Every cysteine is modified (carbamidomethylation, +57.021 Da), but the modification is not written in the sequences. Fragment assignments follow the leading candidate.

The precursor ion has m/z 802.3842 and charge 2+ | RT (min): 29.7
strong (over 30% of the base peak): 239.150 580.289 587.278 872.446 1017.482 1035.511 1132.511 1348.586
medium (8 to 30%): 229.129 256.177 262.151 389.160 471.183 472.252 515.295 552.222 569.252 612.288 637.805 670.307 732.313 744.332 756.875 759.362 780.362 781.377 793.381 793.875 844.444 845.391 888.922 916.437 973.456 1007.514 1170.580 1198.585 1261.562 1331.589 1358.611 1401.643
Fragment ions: 569.252 (y4), 732.313 (y5), 845.391 (y6), 916.437 (y7), 1017.482 (y8), 1132.511 (y9), 1261.562 (y10), 1348.586 (y11), 256.177 (b2), 472.252 (b4), 587.278 (b5), 759.362 (b7), 872.446 (b8), 1035.511 (b9), 1198.585 (b10), 1358.611 (b11), 229.129 (y2-NH3), 389.160 (y3-NH3), 552.222 (y4-NH3), 744.332 (y12-NH3++), 239.150 (b2-NH3), 1007.514 (a9), 1170.580 (a10), 793.381 (parent-H2O++), 793.875 (parent-NH3++)
Potential peptides:
  VRSEDTALYYCAR (99%)
Modified residues: only the fixed ones | Elemental formula: C68H106N20O23S | Precursor error: +4.9 ppm | Observed mass: 1602.754 Da | Residues the ladder does not order: V1-R2, A12-R13

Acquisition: Digestion was done with trypsin. Fragmentation was carried out by HCD, with Q Exactive as the instrument.